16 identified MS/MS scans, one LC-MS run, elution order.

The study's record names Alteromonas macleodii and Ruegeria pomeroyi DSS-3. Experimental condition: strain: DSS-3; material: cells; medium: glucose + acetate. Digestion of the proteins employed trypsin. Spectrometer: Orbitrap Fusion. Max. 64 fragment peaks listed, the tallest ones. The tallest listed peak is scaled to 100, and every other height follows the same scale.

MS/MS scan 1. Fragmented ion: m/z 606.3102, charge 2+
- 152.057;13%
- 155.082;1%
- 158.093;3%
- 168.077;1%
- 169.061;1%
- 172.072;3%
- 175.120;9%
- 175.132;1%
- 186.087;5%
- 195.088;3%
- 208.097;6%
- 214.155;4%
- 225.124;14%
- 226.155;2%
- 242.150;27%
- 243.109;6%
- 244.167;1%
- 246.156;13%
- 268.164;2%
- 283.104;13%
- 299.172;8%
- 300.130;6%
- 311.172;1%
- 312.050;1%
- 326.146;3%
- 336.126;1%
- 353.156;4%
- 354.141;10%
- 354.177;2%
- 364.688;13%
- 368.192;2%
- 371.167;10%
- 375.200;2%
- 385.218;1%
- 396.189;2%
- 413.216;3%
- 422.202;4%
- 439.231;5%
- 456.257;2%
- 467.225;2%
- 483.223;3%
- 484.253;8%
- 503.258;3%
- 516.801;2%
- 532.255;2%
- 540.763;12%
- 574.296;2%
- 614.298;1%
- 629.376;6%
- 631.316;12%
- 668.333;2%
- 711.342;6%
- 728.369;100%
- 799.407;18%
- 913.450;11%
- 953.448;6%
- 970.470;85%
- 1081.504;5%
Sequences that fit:
  IQGNAPGAQEAR: 0.99
Annotation:
internal PG: 155.082
y1-NH3: 158.093
internal GN: 172.072
y1: 175.120
internal QG: 186.087
a2: 214.155
b2-NH3: 225.124
b2: 242.150
internal GNA: 243.109
y2: 246.156
b3: 299.172
internal QGN: 300.130
internal PGAQ: 354.177
y7 2+: 364.688
internal QGNA: 371.167
y3: 375.200
a4: 385.218
b4-NH3: 396.189
b4: 413.216
a5: 456.257
b5-NH3: 467.225
internal PGAQE: 483.223
b5: 484.253
y4: 503.258
y11-H2O 2+: 540.763
y5: 574.296
y6: 631.316
y7-NH3: 711.342
y7: 728.369
y8: 799.407
y9: 913.450
y10-NH3: 953.448
y10: 970.470
y11-NH3: 1081.504

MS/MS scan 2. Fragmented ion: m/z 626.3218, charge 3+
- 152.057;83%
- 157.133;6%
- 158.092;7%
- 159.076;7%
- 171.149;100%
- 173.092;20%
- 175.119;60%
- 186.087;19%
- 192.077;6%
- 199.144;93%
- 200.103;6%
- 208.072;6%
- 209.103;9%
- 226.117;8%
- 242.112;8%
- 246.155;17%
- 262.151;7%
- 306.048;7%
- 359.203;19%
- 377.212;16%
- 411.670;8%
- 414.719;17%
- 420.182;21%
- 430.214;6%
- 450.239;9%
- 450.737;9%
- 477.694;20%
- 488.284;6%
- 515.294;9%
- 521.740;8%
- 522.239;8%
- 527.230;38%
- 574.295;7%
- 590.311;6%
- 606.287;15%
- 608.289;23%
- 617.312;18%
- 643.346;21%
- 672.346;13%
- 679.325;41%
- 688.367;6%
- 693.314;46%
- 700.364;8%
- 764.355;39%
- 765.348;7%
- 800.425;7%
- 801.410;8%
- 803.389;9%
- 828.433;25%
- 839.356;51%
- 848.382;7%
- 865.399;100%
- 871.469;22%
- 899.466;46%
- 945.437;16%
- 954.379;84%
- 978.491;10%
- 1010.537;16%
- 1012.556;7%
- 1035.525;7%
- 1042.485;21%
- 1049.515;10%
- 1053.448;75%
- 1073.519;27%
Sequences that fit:
  VRTASQGQAITASNDTTR: 0.99
Annotation:
y1-NH3: 158.092
y1: 175.119
y3-H2O: 359.203
y3: 377.212
b8 2+: 414.719
b9 2+: 450.239
b9 2+ isotope: 450.737
b5: 515.294
y5: 606.287
b6: 643.346
y6: 693.314
b7: 700.364
y7: 764.355
b16 2+: 801.410
b8: 828.433
y8-NH3: 848.382
y8: 865.399
a9: 871.469
b9: 899.466
y9: 978.491
b10: 1012.556
y10: 1049.515

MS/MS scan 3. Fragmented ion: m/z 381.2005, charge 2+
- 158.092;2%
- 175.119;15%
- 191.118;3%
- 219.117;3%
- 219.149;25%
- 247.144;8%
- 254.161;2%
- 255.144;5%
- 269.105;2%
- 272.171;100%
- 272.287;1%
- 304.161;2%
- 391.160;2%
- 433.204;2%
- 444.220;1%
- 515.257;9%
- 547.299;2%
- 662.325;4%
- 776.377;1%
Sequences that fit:
  VFAGDPR: 0.99
Annotation:
y1-NH3: 158.092
y1: 175.119
a2: 219.149
b2: 247.144
y2-H2O: 254.161
y2-NH3: 255.144
y2: 272.171
internal FAGD: 391.160
y4: 444.220
y5: 515.257
y6: 662.325

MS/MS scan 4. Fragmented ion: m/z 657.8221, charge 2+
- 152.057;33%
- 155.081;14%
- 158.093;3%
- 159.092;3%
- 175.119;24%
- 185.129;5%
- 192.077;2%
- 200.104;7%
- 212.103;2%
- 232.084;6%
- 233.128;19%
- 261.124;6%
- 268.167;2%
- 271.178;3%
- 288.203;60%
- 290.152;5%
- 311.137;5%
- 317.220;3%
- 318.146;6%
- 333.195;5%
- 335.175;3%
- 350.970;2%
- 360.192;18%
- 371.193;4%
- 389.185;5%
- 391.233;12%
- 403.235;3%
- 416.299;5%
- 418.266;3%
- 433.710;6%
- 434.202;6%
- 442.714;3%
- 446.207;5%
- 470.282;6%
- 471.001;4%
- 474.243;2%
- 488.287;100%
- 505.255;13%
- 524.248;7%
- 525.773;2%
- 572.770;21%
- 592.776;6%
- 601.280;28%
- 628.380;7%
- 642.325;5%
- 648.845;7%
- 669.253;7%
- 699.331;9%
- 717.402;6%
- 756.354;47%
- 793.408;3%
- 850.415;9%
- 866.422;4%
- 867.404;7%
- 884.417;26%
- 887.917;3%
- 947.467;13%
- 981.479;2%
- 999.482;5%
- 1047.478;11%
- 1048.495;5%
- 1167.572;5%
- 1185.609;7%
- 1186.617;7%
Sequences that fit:
  IGPYQGGHGC[Carbamidomethyl]LR: 0.99
Annotation:
internal GP: 155.081
y1-NH3: 158.093
y1: 175.119
internal PY-CO: 233.128
internal PY: 261.124
b3: 268.167
y2-NH3: 271.178
y2: 288.203
internal GPY: 318.146
internal PYQ: 389.185
b9 2+: 434.202
y8 2+: 442.714
y4: 505.255
y9 2+: 524.248
y10 2+: 572.770
y11-NH3 2+: 592.776
y11 2+: 601.280
y5: 642.325
y6: 699.331
y7: 756.354
b9: 867.404
y8: 884.417
y9: 1047.478

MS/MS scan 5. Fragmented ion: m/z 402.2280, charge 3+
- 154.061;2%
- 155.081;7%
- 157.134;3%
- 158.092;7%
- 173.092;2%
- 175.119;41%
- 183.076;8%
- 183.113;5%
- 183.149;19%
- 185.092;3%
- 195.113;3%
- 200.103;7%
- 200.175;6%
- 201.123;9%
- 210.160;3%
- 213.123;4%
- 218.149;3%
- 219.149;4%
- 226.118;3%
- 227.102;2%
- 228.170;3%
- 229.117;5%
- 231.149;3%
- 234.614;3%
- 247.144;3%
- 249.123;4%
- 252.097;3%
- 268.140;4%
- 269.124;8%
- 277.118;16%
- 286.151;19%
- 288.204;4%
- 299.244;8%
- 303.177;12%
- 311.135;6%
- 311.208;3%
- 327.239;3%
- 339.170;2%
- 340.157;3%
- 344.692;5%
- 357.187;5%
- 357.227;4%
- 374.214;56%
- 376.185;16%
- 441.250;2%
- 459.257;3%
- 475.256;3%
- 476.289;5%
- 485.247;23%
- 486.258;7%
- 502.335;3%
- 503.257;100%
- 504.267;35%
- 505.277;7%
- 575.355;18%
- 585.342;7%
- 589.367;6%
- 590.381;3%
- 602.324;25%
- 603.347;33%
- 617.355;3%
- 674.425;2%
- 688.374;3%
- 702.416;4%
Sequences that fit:
  KVFEVVEAQR: 0.99
Annotation:
y1-NH3: 158.092
y1: 175.119
internal AQ: 200.103
a2: 200.175
internal EV-CO: 201.123
b2-H2O: 210.160
internal VF-CO: 219.149
b2: 228.170
internal EV: 229.117
internal VF: 247.144
internal FE-CO: 249.123
internal FE: 277.118
y2-NH3: 286.151
y2: 303.177
y3-NH3: 357.187
b3-H2O: 357.227
y3: 374.214
internal VFE: 376.185
internal VFEV: 475.256
y4-H2O: 485.247
y4: 503.257
a5: 575.355
b5-H2O: 585.342
y5: 602.324
b5: 603.347
a6: 674.425
b6: 702.416

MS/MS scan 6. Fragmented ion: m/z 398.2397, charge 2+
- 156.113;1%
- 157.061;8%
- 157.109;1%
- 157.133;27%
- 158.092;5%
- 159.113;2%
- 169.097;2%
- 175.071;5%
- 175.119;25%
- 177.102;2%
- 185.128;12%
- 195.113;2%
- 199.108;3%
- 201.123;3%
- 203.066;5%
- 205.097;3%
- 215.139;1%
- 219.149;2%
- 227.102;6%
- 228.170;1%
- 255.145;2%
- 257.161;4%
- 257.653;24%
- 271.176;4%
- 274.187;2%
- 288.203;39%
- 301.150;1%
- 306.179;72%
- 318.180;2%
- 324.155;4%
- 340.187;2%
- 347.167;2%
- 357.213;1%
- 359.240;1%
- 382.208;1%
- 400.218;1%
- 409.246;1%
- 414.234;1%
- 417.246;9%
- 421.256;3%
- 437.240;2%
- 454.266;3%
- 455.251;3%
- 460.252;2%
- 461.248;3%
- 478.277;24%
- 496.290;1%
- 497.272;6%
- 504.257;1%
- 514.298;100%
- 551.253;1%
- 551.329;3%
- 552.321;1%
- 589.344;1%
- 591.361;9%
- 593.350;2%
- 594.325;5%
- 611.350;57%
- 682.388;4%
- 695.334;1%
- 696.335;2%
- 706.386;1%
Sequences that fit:
  LAPPELR: 0.99
Annotation:
y1-H2O: 157.109
a2: 157.133
y1-NH3: 158.092
internal AP: 169.097
y1: 175.119
b2: 185.128
internal PP: 195.113
internal PE-CO: 199.108
internal PE: 227.102
y4 2+: 257.653
y2-NH3: 271.176
y2: 288.203
y5 2+: 306.179
internal PPE: 324.155
internal PEL: 340.187
y3-NH3: 400.218
y3: 417.246
internal PPEL: 437.240
y4-H2O: 496.290
y4-NH3: 497.272
y4: 514.298
y5-NH3: 594.325
y5: 611.350
y6: 682.388

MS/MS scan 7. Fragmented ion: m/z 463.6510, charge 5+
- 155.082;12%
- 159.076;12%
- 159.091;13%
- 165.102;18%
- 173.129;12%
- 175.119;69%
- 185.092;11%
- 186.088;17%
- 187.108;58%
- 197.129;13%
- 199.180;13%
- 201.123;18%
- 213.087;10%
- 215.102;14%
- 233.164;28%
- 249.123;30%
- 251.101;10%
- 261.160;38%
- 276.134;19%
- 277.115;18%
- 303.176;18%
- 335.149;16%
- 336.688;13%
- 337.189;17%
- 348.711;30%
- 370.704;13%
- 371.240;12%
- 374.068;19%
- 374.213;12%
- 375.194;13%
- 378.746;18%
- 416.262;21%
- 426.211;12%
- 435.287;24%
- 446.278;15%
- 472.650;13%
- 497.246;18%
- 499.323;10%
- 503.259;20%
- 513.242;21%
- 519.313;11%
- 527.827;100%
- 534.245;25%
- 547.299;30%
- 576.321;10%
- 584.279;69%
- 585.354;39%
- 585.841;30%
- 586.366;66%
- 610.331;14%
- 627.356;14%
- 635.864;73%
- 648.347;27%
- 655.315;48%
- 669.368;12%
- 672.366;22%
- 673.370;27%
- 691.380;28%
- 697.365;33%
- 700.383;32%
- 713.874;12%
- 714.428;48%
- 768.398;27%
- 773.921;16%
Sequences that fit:
  ASGRPDAIFETDGQITKRPVR: 0.99
Annotation:
b2: 159.076
y1: 175.119
y3: 371.240
y6 2+: 378.746
internal GRPD: 426.211
y7 2+: 435.287
y9-NH3 2+: 519.313
y9 2+: 527.827
b6: 584.279
y11-NH3 2+: 627.356
y11 2+: 635.864
y17 3+: 648.347
b7: 655.315
y12-H2O 2+: 691.380
y12 2+: 700.383
b8: 768.398
y13 2+: 773.921

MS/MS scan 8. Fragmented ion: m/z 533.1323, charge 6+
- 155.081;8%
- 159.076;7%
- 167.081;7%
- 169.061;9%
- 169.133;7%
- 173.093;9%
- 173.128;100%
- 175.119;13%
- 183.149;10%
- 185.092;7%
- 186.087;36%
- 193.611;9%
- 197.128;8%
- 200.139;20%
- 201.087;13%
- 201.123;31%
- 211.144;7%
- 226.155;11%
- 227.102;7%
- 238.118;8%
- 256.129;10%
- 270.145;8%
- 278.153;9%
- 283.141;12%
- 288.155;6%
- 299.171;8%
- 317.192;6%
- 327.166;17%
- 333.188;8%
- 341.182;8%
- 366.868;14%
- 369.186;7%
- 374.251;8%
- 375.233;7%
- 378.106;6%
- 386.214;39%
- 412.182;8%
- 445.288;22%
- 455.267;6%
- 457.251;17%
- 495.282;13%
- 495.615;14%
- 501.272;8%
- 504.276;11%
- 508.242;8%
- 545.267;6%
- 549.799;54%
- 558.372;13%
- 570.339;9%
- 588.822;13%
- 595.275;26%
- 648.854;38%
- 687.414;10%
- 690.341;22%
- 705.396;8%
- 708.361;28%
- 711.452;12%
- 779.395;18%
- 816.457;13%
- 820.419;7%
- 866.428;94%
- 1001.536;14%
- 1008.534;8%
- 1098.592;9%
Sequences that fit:
  AEAKPAPKPEAEPVLKPSAALPGQEELAARK: 0.90
Annotation:
a2: 173.093
b2: 201.087
b7 2+: 333.188
y10 3+: 366.868
y3: 374.251
y4: 445.288
y9 2+: 501.272
y10 2+: 549.799
y5: 558.372
y6: 687.414
y7: 816.457
y9: 1001.536
y10: 1098.592
Likely co-fragmented peptide: SLSALSTEMK [z=2] - b2 201.123, y2 278.153, b3 288.155, y4 508.242, y5 595.275, y6 708.361, y7 779.395, y8 866.428

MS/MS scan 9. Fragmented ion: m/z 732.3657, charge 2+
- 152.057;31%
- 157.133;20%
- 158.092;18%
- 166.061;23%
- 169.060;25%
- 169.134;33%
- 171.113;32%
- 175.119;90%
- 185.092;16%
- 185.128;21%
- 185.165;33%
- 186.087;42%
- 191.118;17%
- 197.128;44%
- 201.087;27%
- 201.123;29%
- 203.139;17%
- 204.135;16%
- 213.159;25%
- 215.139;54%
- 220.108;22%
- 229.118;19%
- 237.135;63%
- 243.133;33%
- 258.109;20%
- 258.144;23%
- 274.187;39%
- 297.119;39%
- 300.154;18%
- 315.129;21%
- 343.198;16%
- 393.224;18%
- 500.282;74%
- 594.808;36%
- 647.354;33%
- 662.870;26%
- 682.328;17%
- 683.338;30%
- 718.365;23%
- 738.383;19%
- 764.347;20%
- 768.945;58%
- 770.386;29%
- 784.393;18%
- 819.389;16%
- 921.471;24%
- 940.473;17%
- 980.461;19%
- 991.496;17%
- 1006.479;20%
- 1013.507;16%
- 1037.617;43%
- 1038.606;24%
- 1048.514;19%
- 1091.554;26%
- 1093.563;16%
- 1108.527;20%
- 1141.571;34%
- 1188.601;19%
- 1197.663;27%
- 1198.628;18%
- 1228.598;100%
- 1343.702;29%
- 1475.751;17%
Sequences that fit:
  ELLTSTHWGTYR: 0.90
Annotation:
y1-NH3: 158.092
y1: 175.119
a2: 215.139
b2: 243.133
y5: 682.328
y6: 819.389
y9: 1108.527

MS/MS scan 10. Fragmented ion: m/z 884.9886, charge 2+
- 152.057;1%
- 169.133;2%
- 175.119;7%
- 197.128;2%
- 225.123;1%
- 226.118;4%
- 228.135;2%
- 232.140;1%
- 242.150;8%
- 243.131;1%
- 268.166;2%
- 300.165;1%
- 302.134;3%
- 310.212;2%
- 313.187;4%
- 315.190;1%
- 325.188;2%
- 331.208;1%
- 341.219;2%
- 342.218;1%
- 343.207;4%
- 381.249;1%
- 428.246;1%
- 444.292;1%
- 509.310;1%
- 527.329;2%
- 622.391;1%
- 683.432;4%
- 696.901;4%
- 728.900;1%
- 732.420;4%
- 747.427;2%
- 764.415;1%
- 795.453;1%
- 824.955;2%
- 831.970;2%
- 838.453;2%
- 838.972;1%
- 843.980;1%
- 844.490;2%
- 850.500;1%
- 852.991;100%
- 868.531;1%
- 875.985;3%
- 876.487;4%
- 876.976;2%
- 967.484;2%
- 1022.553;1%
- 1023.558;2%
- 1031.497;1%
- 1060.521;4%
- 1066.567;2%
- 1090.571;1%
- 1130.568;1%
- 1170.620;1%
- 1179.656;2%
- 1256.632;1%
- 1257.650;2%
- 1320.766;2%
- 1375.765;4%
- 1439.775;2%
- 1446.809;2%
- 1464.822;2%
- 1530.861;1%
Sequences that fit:
  LQAPVLVEGDRM[Oxidation]IVGR: 0.99
Annotation:
y1: 175.119
b2-NH3: 225.123
y2: 232.140
b2: 242.150
b3: 313.187
y3: 331.208
y4: 444.292
b5: 509.310
y5-CH4SO: 527.329
b6: 622.391
y6-CH4SO: 683.432
y13-CH4SO 2+: 696.901
y13 2+: 728.900
y14-CH4SO 2+: 732.420
y6: 747.427
y14 2+: 764.415
b8: 850.500
precursor-CH4SO 2+: 852.991
precursor-H2O 2+: 875.985
precursor-H2O 2+ isotope: 876.487
b10: 1022.553
b10 isotope: 1023.558
y9-NH3: 1031.497
y10-NH3: 1130.568
y13-NH3: 1439.775
b15-CH4SO: 1530.861

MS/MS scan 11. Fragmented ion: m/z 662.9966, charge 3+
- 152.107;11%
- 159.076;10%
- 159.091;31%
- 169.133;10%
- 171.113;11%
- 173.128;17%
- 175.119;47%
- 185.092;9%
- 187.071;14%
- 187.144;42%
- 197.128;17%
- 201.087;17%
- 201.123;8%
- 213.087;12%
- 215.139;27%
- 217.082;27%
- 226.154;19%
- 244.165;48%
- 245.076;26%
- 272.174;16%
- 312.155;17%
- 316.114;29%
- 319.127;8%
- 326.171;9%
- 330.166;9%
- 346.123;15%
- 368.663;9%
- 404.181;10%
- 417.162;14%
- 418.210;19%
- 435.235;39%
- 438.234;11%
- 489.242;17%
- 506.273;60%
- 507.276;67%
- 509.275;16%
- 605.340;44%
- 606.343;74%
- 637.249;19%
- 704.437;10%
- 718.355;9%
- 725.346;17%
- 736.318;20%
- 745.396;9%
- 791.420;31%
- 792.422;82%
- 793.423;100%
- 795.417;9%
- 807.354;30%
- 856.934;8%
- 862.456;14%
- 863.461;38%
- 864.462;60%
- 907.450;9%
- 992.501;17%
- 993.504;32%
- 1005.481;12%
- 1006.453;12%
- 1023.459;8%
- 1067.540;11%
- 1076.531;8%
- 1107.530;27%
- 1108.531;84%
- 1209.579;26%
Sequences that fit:
  HANPC[Carbamidomethyl]GVALGATLSEAYQK: 0.90
Annotation:
b6 2+: 319.127
b7 2+: 368.663
b8 2+: 404.181
y3: 438.234
y4: 509.275
b6: 637.249
y6: 725.346
b7: 736.318
b8: 807.354
y9-H2O: 992.501
y10: 1067.540

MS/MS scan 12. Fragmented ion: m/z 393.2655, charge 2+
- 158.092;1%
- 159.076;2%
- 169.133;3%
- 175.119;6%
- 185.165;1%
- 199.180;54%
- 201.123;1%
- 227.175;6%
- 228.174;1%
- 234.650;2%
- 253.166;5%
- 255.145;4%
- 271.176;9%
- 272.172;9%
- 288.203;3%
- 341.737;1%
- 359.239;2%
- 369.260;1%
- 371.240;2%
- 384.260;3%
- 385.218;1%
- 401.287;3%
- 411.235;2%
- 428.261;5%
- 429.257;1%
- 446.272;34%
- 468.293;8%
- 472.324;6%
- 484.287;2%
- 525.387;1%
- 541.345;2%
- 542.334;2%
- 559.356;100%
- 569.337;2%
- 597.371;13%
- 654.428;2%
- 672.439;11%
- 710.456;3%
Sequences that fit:
  LISAIRL: 0.99
Annotation:
internal SA: 159.076
a2: 199.180
internal IS: 201.123
b2: 227.175
y2-NH3: 271.176
y2: 288.203
precursor-H2O 2+: 384.260
y3: 401.287
internal SAIR: 428.261
y4: 472.324
y5-H2O: 541.345
y5-NH3: 542.334
y5: 559.356
b6: 654.428
y6: 672.439
Likely co-fragmented peptide: LVRLDLPVPR [z=3] - y1 175.119, y2 272.172, b3 369.260, y3 371.240, y4 468.293, b5 597.371, b6 710.456

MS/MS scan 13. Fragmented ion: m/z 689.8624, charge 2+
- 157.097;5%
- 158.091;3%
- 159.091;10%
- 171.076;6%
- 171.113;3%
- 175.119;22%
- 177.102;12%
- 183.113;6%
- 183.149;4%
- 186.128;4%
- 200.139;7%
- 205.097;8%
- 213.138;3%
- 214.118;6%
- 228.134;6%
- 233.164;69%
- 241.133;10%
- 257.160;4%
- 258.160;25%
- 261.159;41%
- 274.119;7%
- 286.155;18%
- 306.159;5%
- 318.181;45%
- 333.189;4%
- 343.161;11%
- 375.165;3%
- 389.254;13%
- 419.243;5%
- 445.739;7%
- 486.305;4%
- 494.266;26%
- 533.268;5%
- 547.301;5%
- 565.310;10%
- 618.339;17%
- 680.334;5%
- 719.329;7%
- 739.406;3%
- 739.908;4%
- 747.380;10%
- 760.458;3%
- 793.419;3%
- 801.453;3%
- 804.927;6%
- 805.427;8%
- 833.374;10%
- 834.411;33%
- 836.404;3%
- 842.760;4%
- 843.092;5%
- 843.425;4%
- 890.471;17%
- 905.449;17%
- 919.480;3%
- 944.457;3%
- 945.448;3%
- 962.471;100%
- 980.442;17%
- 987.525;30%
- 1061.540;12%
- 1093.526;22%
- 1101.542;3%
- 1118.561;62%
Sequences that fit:
  FLGVGASEAQIMR: 0.99
Annotation:
internal GV: 157.097
y1-NH3: 158.091
internal LG: 171.113
y1: 175.119
internal GVG: 214.118
internal VGA: 228.134
a2: 233.164
b2: 261.159
y2: 306.159
b3: 318.181
y3: 419.243
y4: 547.301
y5: 618.339
y6: 747.380
y7: 834.411
y8: 905.449
y9-H2O: 944.457
y9-NH3: 945.448
y9: 962.471
y10: 1061.540
y11-NH3: 1101.542
y11: 1118.561
Likely co-fragmented peptide: GFSTPPIDYINR [z=2] - b2 205.097, y4 565.310, y5 680.334, y6 793.419, y7 890.471, y8 987.525

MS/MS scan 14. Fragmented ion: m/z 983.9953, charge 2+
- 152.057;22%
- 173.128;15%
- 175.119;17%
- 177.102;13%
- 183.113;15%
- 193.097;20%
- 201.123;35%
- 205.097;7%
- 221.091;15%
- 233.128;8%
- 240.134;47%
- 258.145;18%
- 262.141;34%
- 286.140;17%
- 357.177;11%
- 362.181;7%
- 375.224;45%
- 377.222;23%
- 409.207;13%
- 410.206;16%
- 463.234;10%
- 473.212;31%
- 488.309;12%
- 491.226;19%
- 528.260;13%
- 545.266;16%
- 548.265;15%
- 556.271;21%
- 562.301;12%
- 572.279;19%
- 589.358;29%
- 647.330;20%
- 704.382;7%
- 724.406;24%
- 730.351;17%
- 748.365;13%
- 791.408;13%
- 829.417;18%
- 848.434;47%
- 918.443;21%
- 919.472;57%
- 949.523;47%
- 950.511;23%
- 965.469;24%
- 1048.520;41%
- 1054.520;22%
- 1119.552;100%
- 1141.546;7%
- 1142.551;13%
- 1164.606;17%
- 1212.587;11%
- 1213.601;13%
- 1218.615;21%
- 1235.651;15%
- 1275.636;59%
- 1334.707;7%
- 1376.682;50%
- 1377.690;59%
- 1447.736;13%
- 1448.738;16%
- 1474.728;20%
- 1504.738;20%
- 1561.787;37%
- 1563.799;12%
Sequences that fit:
  VTGFGGATGVAEAGSDTILDK via the M+1 peak: 0.90
Annotation:
a2: 173.128
internal GF-CO: 177.102
b2-H2O: 183.113
b2: 201.123
internal GF: 205.097
b3-H2O: 240.134
b3: 258.145
y2: 262.141
internal GVAE: 357.177
y3: 375.224
y4: 488.309
b7-H2O: 572.279
y5: 589.358
y6: 704.382
b9-H2O: 730.351
b9: 748.365
y7: 791.408
b10-H2O: 829.417
y8: 848.434
y9: 919.472
y10: 1048.520
y11: 1119.552
y12: 1218.615
y13: 1275.636
y14: 1376.682
y14 isotope: 1377.690
y15: 1447.736
y15 isotope: 1448.738
y16: 1504.738
y17: 1561.787

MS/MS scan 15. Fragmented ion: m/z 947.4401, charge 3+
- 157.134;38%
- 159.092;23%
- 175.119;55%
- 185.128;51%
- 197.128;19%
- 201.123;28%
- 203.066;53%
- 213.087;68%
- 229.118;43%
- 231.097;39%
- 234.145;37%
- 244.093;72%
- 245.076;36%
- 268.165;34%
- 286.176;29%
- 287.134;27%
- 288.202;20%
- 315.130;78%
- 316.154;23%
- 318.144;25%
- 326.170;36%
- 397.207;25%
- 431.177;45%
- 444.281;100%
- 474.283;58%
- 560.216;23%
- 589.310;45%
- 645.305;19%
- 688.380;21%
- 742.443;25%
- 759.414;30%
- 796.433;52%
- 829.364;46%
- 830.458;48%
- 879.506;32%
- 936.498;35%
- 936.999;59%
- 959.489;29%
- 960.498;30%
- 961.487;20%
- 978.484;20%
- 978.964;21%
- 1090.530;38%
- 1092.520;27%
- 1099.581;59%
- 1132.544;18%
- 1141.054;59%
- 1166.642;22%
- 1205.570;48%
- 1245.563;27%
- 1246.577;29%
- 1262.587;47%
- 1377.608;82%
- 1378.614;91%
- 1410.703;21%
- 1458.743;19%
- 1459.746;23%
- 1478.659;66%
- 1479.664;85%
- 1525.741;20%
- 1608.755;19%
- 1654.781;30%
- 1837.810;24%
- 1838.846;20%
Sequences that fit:
  SDLDEPDLTSLEDEDWTHANLPLSK: 0.99
Annotation:
Imm-W: 159.092
b2: 203.066
y2: 234.145
b3: 316.154
internal PDL: 326.170
b4: 431.177
y4: 444.281
b5: 560.216
y7: 742.443
y8: 879.506
y17 2+: 978.484
y19 2+: 1092.520
y20-NH3 2+: 1132.544
y20 2+: 1141.054
y10: 1166.642
y21 2+: 1205.570
y12: 1410.703
y13: 1525.741
y14: 1654.781
Likely co-fragmented peptide: GADAITSGIEGAWKPHPTTWDMGYFK [z=3] - b3 244.093, b4 315.130, y5 645.305, y10 1245.563, y12 1479.664

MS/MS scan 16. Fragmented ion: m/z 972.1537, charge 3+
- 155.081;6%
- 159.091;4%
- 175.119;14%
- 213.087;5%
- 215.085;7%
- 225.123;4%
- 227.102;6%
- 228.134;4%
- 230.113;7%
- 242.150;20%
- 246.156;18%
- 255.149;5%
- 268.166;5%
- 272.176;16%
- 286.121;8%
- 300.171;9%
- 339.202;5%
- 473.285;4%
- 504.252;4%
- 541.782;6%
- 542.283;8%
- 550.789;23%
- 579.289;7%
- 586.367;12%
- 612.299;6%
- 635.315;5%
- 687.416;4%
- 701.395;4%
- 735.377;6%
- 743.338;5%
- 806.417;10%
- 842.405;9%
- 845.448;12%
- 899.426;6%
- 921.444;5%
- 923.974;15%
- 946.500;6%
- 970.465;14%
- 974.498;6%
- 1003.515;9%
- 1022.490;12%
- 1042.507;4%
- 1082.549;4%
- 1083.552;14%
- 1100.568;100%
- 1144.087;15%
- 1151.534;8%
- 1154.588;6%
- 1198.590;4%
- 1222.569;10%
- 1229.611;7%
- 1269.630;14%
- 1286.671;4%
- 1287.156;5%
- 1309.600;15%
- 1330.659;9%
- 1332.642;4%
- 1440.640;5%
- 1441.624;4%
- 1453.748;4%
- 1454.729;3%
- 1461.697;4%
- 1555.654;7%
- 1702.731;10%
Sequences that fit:
  WLPGLASGEMVGAIAMTEPGTGSDLQAVR: 0.98
Annotation:
internal PG: 155.081
Imm-W: 159.091
y1: 175.119
internal EP: 227.102
internal VGA: 228.134
internal LPG: 268.166
a2: 272.176
b2: 300.171
internal PGLA: 339.202
y4: 473.285
y11-H2O 2+: 541.782
y11-H2O 2+ isotope: 542.283
y11 2+: 550.789
y5: 586.367
y6: 701.395
y8: 845.448
y9: 946.500
y10: 1003.515
b10: 1042.507
y11-H2O: 1082.549
y11-NH3: 1083.552
y11: 1100.568
b12: 1198.590
y12: 1229.611
b13: 1269.630
y13: 1330.659
b15: 1453.748
y14: 1461.697
Likely co-fragmented peptide: LQFDMSAETDAGVAFDAR [z=2] - b2 242.150, y2 246.156, y5 579.289, y7 735.377, y8 806.417, y9 921.444, y10 1022.490, y11 1151.534, y12 1222.569, y13 1309.600, y14 1440.640, y16 1702.731